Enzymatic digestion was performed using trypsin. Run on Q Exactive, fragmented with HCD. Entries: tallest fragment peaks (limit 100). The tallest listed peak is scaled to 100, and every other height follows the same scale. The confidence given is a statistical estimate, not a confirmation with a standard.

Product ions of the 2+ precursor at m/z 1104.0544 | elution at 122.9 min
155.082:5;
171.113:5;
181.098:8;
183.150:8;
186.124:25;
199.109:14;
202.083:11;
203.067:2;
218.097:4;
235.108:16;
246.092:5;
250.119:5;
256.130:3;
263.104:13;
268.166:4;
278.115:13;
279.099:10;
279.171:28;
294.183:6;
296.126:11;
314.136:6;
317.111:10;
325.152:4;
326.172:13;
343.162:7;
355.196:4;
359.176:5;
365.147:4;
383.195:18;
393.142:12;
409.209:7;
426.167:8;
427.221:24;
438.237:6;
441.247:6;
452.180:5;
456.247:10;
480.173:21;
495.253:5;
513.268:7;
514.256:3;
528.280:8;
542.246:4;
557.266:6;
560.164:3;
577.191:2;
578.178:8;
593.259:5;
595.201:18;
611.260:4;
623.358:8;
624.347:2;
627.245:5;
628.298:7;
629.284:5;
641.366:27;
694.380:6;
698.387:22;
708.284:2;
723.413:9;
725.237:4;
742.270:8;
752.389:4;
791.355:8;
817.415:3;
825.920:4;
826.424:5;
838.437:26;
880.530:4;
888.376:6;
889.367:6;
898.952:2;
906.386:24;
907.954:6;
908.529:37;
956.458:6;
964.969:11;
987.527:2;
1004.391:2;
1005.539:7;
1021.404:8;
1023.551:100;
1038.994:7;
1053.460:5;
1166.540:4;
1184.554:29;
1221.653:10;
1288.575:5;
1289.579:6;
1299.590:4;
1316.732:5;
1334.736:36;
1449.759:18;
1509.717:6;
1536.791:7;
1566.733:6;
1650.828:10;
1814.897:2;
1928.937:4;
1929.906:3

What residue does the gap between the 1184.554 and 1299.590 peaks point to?
They sit 115.036 apart, and that matches aspartate (D) (residue mass 115.027).

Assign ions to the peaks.
y2 +FL 279.17
y4 +YD 557.27
y10 1184.55
y11 +D 1299.59
y13 +PI 1509.72
y14 +G 1566.73
b2 +GK 186.12
b5 +PTG 441.25
b6 +S 528.28
b7 +L 641.37
b8 +G 698.39
b10 +PI 908.53
b11 +D 1023.55
b13 +PT 1221.65
b14 +I 1334.74
b15 +D 1449.76
b16 +S 1536.79
b17 +N 1650.83
b17++ 825.92
b19 +YD 1928.94
b19++ 964.97
y10-H2O 1166.54
b7-H2O 623.36
b11-H2O 1005.54
b14-H2O 1316.73
b17-NH3++ 817.42
b18-NH3++ 898.95
b19-NH3++ 956.46
a10 880.53
internal GP 155.08
internal LG 171.11
internal PT-H2O 181.10
internal PT 199.11
internal SN 202.08
internal DS 203.07
internal DF-CO 235.11
internal NY-CO 250.12
internal PTG 256.13
internal DF 263.10
internal LGP 268.17
internal NY 278.12
internal YD 279.10
internal DPT-H2O 296.13
internal DPT 314.14
internal DSN 317.11
internal PID 326.17
internal PTGS 343.16
internal SLGP 355.20
internal SNY 365.15
internal GPID 383.20
internal NYD 393.14
internal YDF 426.17
internal IDPT 427.22
internal PTGSL 456.25
internal DSNY 480.17
internal PTGSLG 513.27
internal PTIDS 514.26
internal PTIDSN 628.30
b17++ isotope 826.42

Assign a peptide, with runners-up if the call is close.
GKPTGSLGPIDPTIDSNYDFL
P(correct): 99%

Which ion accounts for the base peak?
Peak m/z 1023.551 -> b11: the first 11 residues (GKPTGSLGPID), charge 1+.

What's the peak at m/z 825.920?
The ion b17++ gives the peak at m/z 825.920; it corresponds to the first 17 residues (GKPTGSLGPIDPTIDSN), charge 2+.

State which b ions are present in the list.
b2, b5, b6, b7, b8, b10, b11, b13, b14, b15, b16, b17 and b19.